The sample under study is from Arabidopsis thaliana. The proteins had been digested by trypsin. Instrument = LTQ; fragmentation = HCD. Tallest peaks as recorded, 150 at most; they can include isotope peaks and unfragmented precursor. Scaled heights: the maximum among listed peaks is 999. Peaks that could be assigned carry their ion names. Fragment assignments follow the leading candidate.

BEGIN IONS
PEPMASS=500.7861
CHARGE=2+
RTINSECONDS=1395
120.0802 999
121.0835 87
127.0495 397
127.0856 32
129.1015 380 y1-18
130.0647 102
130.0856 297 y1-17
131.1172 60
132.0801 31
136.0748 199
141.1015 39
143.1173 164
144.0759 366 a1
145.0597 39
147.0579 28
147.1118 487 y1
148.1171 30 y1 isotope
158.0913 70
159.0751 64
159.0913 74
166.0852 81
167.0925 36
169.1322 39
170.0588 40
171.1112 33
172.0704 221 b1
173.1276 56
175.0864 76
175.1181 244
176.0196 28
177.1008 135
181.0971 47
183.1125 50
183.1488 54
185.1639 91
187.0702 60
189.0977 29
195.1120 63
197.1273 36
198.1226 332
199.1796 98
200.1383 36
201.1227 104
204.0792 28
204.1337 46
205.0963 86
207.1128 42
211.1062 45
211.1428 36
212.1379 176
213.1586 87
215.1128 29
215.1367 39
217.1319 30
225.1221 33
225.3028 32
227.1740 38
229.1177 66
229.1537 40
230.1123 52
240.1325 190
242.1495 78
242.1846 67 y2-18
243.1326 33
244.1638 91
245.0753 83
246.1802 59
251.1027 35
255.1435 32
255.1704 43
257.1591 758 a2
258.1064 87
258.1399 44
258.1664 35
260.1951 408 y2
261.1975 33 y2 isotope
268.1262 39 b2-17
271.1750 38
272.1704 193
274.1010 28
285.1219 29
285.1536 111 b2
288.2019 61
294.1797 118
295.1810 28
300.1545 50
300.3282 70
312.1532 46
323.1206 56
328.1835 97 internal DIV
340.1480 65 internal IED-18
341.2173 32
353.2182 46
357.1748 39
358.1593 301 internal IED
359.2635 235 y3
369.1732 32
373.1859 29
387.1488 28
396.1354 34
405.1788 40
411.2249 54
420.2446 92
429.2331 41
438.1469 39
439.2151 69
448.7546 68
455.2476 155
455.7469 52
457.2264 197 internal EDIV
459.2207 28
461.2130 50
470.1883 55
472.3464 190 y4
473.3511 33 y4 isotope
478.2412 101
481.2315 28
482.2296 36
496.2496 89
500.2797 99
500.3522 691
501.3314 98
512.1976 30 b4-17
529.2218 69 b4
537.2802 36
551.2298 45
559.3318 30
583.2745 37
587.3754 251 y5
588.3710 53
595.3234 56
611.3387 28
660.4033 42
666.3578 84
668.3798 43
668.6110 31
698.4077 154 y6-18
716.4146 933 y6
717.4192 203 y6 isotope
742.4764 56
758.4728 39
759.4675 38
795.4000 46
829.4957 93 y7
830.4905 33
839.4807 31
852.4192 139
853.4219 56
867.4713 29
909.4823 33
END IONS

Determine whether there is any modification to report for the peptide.
Yes. Modification(s): carbamidomethylation on the N-terminus.

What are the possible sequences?
(+57.02)-NIEDIVLK - probable